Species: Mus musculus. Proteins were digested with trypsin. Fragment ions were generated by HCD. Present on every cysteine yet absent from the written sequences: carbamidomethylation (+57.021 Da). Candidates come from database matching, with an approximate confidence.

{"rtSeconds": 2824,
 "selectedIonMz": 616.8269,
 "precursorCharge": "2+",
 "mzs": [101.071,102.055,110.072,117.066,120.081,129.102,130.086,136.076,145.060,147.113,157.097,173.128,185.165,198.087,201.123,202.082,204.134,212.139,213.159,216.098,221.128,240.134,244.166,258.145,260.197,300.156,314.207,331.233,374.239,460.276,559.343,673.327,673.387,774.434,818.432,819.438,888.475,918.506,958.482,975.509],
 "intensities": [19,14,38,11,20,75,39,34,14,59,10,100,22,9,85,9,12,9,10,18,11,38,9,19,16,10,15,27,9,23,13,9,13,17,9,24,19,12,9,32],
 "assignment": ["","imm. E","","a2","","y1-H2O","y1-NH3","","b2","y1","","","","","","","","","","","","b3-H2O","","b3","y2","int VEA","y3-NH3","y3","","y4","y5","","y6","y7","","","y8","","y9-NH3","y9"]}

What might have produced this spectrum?
GSLSNTNVEALK
Estimated confidence: very strong

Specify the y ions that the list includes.
y1, y2, y3, y4, y5, y6, y7, y8 and y9.

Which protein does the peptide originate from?
Acetyl-coenzyme A thioesterase (Acot12, Q9DBK0), residues 350 to 361.

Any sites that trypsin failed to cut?
No missed sites.

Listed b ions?
b2 and b3.